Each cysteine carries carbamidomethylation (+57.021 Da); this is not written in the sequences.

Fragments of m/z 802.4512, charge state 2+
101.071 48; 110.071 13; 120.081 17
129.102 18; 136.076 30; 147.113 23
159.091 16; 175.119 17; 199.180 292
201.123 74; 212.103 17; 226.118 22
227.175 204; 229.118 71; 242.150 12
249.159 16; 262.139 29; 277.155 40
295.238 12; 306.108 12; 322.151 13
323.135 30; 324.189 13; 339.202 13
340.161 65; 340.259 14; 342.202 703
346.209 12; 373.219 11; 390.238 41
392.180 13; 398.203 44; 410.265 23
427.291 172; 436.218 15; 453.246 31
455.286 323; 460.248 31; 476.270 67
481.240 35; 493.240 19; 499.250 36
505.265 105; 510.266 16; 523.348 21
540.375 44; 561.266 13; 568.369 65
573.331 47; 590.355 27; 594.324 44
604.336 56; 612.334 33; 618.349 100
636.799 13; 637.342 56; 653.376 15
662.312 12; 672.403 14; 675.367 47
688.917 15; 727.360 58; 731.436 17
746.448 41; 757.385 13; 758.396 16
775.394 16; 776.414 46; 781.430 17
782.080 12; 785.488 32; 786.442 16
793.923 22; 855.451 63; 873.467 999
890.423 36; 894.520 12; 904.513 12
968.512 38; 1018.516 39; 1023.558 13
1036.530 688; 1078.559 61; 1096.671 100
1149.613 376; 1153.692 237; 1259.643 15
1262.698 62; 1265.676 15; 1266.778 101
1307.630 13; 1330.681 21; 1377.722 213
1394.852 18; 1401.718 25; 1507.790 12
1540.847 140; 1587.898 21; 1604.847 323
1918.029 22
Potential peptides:
#1 LIDILYPTAQTIDK (prob. 0.99)
Modifications: none
Formula: C74H122N16O23
Mass error: +0.6 ppm
Intensity explained: 68%
Bonds covered: 10 of 13
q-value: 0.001
Stretches of unproven order: A9-Q10, T11-I12
Annotated peaks:
147.113: y1
262.139: y2
476.270: y4
675.367: y6
776.414: y7
873.467: y8
1036.530: y9
1149.613: y10
1262.698: y11
1377.722: y12
227.175: b2
342.202: b3
455.286: b4
568.369: b5
731.436: b6
129.102: y1-H2O
855.451: y8-H2O
1018.516: y9-H2O
324.189: b3-H2O
199.180: a2
427.291: a4
540.375: a5
201.123: int. ID-CO
229.118: int. ID
249.159: int. LY-CO
277.155: int. LY
390.238: int. ILY
398.203: int. PTAQ
499.250: int. PTAQT
505.265: int. DILY
612.334: int. PTAQTI
101.071: imm. Q
136.076: imm. Y

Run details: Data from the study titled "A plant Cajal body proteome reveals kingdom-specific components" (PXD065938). The sample was obtained from Nicotiana benthamiana. Sample details: material: leaf nuclear fractions and isolated Cajal bodies; extract: fluorescence-activated sorted nuclei and particles, crosslink reversed; method: label-free, Orbitrap Exploris 480, top20 HCD; pooled peak list. Peptides were generated by digestion with trypsin. The peak lists were processed by MaxQuant, which moves fragments of known charge to their 1+ m/z.